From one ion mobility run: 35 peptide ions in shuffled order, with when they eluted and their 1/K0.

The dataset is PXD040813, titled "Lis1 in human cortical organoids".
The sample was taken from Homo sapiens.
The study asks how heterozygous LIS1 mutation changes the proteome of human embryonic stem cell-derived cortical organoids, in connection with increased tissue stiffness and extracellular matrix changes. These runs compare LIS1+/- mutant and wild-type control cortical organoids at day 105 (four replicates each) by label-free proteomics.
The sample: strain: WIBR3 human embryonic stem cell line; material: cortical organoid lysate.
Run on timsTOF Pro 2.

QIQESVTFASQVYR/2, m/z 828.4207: 48.3 min, 1/K0 1.020
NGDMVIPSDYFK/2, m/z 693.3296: 56.6 min, 1/K0 0.941
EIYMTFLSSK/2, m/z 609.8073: 57.7 min, 1/K0 0.887
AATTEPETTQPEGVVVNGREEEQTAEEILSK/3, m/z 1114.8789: 59.2 min, 1/K0 1.075
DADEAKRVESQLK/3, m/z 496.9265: 20.6 min, 1/K0 0.753
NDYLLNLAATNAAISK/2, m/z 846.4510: 62.5 min, 1/K0 1.052
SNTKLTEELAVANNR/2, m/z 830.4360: 30.1 min, 1/K0 1.029
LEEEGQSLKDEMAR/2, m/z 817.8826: 26.6 min, 1/K0 1.051
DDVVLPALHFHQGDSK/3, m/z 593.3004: 48.1 min, 1/K0 0.811
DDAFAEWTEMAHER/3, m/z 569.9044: 57.6 min, 1/K0 0.807
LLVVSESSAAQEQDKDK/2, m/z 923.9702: 25.8 min, 1/K0 1.170
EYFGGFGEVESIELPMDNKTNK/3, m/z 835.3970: 69.0 min, 1/K0 0.930
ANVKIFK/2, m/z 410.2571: 12.3 min, 1/K0 0.748
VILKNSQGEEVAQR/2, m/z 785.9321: 15.1 min, 1/K0 0.994
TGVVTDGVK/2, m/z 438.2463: 12.0 min, 1/K0 0.746
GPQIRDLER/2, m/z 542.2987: 16.5 min, 1/K0 0.854
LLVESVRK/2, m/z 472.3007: 15.9 min, 1/K0 0.815
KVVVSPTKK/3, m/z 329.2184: 2.8 min, 1/K0 0.649
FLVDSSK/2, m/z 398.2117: 20.6 min, 1/K0 0.715
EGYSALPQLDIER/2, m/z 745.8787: 56.5 min, 1/K0 0.958
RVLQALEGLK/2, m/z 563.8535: 38.0 min, 1/K0 0.900
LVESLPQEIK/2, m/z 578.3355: 40.9 min, 1/K0 0.877
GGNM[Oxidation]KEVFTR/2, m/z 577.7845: 7.5 min, 1/K0 0.873
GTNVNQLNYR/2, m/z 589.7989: 19.3 min, 1/K0 0.877
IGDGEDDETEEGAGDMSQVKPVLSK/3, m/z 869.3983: 43.1 min, 1/K0 1.031
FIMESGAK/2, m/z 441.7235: 19.7 min, 1/K0 0.769
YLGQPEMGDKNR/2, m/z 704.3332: 15.9 min, 1/K0 0.933
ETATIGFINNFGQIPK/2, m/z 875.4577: 67.3 min, 1/K0 1.064
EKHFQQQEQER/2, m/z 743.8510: 3.5 min, 1/K0 0.932
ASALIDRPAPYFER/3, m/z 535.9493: 42.9 min, 1/K0 0.753
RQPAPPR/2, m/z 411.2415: 3.4 min, 1/K0 0.765
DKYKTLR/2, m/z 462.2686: 2.8 min, 1/K0 0.779
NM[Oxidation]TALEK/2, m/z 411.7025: 18.7 min, 1/K0 0.747
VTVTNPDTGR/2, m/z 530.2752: 13.0 min, 1/K0 0.809
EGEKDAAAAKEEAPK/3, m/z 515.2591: 4.2 min, 1/K0 0.857